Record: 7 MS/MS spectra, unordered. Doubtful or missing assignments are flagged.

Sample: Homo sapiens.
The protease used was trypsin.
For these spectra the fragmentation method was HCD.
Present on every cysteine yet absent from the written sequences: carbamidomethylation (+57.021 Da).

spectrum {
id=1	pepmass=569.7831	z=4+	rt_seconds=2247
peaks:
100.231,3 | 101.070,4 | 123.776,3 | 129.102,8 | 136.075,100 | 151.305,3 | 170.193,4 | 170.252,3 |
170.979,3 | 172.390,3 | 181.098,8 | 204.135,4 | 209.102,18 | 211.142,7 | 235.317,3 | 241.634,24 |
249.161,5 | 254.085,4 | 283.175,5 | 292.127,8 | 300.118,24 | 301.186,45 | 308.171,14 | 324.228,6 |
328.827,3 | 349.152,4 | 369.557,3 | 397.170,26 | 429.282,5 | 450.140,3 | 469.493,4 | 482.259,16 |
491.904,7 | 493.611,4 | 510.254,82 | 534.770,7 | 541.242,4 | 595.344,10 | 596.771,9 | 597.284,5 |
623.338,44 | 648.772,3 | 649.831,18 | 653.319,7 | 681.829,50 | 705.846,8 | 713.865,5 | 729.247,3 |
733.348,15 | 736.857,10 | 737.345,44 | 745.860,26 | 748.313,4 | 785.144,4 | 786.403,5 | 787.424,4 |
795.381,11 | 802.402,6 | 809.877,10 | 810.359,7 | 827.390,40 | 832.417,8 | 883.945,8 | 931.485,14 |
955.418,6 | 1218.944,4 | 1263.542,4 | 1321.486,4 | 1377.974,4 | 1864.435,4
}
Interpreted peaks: y2 +GK 204.14; y3 +P 301.19; y4 +K 429.28; y10(2+) 596.77; y11(2+) +I 653.32; y12(2+) +G 681.83; y13(2+) +Q 745.86; y14(2+) +Y 827.39; b3 +PSD 300.12; b4 +P 397.17; b5 +I 510.25; b6 +I 623.34; b7 +Y 786.40; b14(2+) 795.38; y1-H2O 129.10; y3-H2O 283.18; y12-CH4SO(2+) 649.83; y13-CH4SO(2+) 713.87; y13-H2O(2+) 736.86; y13-NH3(2+) 737.35; a5 482.26; a6 595.34; PI internal 211.14; YQ internal 292.13; PII internal 324.23; YQG internal 349.15; Imm-Q 101.07; Imm-Y 136.08
Rank 1: PSDPIIYQGIM(ox)DKDEEKPGK, very strong

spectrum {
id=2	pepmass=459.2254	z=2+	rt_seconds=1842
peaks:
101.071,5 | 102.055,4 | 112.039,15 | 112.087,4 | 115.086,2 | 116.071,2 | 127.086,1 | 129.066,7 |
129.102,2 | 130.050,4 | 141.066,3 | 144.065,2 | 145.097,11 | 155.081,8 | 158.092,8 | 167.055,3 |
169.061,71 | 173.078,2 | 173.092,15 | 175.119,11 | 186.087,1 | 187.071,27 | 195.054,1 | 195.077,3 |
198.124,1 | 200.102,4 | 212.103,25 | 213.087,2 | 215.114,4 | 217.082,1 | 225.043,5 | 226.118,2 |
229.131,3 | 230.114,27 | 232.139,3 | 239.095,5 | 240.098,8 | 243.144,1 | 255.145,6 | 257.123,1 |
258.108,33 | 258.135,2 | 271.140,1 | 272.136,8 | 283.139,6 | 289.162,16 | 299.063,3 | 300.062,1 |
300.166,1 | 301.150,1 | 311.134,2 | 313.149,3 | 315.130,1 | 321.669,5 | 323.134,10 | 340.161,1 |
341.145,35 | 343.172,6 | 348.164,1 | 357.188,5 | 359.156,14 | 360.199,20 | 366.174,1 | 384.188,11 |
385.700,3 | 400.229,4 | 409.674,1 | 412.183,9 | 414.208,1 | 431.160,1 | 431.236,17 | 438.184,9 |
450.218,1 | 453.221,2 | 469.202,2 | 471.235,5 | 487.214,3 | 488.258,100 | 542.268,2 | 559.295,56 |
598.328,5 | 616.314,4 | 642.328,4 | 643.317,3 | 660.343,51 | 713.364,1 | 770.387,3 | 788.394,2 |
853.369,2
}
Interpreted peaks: y1 +R 175.12; y2 +G 232.14; y3 +G 289.16; y4 +A 360.20; y5 +A 431.24; y6 +G 488.26; y7 +A 559.30; y8 +T 660.34; y10 +GA 788.39; b1 +(ac)-S 130.05; b2 +G 187.07; b3 +A 258.11; b4 +T 359.16; b6 +AG 487.21; y1-NH3 158.09; y2-NH3 215.11; y3-NH3 272.14; y4-NH3 343.17; y5-NH3 414.21; y6-NH3 471.24; y7-NH3 542.27; y8-H2O 642.33; y8-NH3 643.32; y8-H2O(2+) 321.67; y9-H2O 713.36; y9-H2O(2+) 357.19; y10-H2O 770.39; y10-H2O(2+) 385.70; b2-H2O 169.06; b3-H2O 240.10; b4-H2O 341.15; b5-H2O 412.18; b6-H2O 469.20; a1 102.06; a3 230.11; p-H2O(2+) 450.22; GA-CO internal 101.07; GA internal 129.07; AT-CO internal 145.10; AT-H2O internal 155.08; AT internal 173.09; AGG internal 186.09; AGA internal 200.10; GAAG internal 257.12; AGAA internal 271.14; GATA internal 301.15; Imm-R-NH3 112.09
Rank 1: (ac)-SGATAGAAGGR, very strong

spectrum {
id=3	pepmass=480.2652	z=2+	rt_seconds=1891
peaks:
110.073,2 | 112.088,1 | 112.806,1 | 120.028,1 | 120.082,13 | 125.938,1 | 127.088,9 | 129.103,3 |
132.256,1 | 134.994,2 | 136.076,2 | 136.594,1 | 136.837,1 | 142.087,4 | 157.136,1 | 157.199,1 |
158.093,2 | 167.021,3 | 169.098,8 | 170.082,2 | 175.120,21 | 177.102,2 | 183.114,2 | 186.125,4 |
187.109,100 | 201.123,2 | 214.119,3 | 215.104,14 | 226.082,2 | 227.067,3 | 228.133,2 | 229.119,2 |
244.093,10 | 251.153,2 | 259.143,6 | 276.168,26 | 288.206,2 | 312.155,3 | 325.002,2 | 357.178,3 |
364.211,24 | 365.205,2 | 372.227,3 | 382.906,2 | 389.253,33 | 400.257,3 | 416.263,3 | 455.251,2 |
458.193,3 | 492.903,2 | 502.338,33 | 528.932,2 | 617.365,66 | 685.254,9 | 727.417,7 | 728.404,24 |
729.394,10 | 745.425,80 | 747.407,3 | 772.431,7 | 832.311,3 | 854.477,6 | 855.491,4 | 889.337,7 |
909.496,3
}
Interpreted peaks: y1 +R 175.12; y2 +T 276.17; y3 +I 389.25; y4 +I 502.34; y5 +D 617.37; y6 +Q 745.43; b2 +N(deam)V 215.10; b4 +QD 458.19; y1-NH3 158.09; y2-NH3 259.14; y3-NH3 372.23; y6-H2O 727.42; y6-NH3 728.40; y6-H2O(2+) 364.21; a2 187.11; DI-CO internal 201.12; DI internal 229.12; QD internal 244.09; QDI internal 357.18; Imm-R-NH3 112.09
Rank 1: N(deam)VQDIITR, very strong

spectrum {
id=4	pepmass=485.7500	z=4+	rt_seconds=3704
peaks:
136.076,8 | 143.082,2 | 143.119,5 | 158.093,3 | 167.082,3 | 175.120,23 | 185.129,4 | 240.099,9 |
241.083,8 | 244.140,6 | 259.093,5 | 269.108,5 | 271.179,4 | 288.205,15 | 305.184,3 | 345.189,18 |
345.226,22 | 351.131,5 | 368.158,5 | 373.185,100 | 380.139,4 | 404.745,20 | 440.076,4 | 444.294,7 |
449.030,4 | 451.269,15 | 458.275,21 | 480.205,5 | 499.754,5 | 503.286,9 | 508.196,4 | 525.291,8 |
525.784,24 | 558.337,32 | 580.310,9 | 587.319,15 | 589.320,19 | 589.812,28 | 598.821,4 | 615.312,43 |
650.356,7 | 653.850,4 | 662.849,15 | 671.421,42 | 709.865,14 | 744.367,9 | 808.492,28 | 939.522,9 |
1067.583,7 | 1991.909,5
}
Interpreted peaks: y1 +R 175.12; y2 +L 288.21; y3 +G 345.23; y4 +V 444.29; y5 +N 558.34; y6 +L 671.42; y7(2+) +H 404.75; y8 +M 939.52; y9 +Q 1067.58; y10(2+) +Q(deam) 598.82; b2 +RS 244.14; b3 +E 373.19; b5 +LE 615.31; y1-NH3 158.09; y2-NH3 271.18; y9-NH3(2+) 525.78; a3 345.19; a5 587.32; EE-H2O internal 241.08; EE internal 259.09; MH internal 269.11
Rank 1: RSELEEQ(deam)QMHLNVGLR, moderate; or RSELEEQQMHLNVGLR picked at isotope +1, very weak; or RSELEEQQ(deam)MHLNVGLR, very weak

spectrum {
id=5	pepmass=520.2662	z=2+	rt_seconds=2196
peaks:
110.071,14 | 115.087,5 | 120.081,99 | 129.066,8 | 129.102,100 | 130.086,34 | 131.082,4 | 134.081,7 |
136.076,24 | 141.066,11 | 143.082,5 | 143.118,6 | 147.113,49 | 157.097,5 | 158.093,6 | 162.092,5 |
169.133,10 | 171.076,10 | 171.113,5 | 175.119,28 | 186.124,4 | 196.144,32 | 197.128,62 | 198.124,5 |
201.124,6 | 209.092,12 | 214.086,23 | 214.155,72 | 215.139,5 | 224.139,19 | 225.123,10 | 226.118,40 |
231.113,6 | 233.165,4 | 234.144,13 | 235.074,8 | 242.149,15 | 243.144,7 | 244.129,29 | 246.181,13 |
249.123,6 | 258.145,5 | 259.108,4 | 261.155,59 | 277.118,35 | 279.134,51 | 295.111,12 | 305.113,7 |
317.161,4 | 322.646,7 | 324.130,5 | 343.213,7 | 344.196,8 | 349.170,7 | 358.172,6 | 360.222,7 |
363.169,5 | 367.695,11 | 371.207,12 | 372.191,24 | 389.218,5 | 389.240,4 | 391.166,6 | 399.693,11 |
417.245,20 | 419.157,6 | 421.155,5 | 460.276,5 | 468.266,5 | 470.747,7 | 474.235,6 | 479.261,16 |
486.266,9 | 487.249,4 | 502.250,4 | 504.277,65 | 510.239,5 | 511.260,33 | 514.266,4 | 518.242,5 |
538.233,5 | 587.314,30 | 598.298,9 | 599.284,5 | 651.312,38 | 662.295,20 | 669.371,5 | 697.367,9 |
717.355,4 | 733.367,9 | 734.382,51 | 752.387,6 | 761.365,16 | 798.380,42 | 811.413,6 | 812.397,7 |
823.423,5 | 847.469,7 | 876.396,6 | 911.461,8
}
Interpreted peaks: y1 +K 147.11; y2 +N 261.16; y3 +V 360.22; y4 +G 417.25; y5 +S 504.28; y6 +M(ox) 651.31; y7 +F 798.38; y7(2+) 399.69; y8 +L 911.46; b2 +QL 242.15; b3 +F 389.22; y1-H2O 129.10; y1-NH3 130.09; y2-H2O 243.14; y2-NH3 244.13; y5-H2O 486.27; y5-NH3 487.25; y6-CH4SO 587.31; y7-CH4SO 734.38; y7-CH4SO(2+) 367.70; y8-CH4SO 847.47; b2-H2O 224.14; b2-NH3 225.12; b3-H2O 371.21; b3-NH3 372.19; b4-H2O 518.24; b6-H2O 662.30; b7-H2O 761.37; b8-NH3 876.40; a2 214.16; p-H2O(2+) 511.26; GV internal 157.10; M(ox)S internal 235.07; FM(ox) internal 295.11; SGVN internal 358.17; M(ox)SGV internal 391.17; Imm-F 120.08
Rank 1: QLFM(ox)SGVNK, very strong

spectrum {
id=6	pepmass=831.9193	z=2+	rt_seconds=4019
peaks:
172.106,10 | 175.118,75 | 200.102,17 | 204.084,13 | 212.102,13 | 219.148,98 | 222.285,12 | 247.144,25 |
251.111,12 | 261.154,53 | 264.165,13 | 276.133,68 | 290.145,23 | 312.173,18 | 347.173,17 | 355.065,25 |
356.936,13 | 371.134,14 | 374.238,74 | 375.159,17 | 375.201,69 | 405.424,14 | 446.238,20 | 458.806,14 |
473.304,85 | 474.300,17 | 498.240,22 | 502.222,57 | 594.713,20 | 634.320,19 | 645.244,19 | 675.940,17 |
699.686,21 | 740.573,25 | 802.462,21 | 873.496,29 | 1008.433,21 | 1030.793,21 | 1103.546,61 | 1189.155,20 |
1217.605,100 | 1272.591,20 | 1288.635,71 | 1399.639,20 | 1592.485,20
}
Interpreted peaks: y2 +NK 261.15; y3 +L 374.24; y4 +V 473.30; y7 +TEV 802.46; y8 +A 873.50; y10 +N(deam)D 1103.55; y11 +N 1217.61; y12 +A 1288.64; b2 +VF 247.14; b3 +Q 375.20; b4 +A 446.24; y13-NH3 1399.64; a2 219.15; QA-CO internal 172.11; QA internal 200.10; FQ internal 276.13
Rank 1: VFQANN(deam)DATEVVLNK, strong

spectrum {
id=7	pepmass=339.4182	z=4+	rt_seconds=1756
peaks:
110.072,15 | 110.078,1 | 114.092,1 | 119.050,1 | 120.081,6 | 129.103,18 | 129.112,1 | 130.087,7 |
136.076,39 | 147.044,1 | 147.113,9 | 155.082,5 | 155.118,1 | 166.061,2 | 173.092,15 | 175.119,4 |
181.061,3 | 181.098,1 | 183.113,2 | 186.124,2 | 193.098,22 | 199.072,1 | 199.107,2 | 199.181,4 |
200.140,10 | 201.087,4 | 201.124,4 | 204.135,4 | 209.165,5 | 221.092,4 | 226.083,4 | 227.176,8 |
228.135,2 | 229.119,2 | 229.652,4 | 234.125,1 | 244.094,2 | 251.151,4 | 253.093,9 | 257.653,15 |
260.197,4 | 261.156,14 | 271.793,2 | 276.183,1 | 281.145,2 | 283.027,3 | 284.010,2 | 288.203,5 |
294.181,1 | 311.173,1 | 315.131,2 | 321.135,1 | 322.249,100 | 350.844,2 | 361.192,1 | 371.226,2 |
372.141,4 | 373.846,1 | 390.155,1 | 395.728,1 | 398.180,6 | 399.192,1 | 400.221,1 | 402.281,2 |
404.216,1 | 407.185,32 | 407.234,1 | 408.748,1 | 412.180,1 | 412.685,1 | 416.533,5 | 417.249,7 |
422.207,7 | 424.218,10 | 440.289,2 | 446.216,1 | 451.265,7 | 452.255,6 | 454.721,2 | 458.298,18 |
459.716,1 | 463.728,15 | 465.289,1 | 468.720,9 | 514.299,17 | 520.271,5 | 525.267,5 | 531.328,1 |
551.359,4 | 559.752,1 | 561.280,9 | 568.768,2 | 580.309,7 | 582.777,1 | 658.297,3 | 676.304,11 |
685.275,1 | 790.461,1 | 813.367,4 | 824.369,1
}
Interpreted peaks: y1 +K 147.11; y2 +G 204.14; y3 +G 261.16; y4 +Y 424.22; y5 +H 561.28; y5(2+) 281.15; y6 +D 676.30; y7 +H 813.37; y7(2+) 407.19; y7(3+) 271.79; y8(2+) +L 463.73; y9(2+) +L 520.27; b2 +AE 201.09; b3 +N 315.13; y1-H2O 129.10; y1-NH3 130.09; y2-H2O 186.12; y6-H2O 658.30; y7-H2O(2+) 398.18; y8-H2O(2+) 454.72; a2 173.09; HDH internal 390.16; Imm-H 110.07; Imm-Y 136.08
Rank 1: AENLLHDHYGGK picked at isotope +1, strong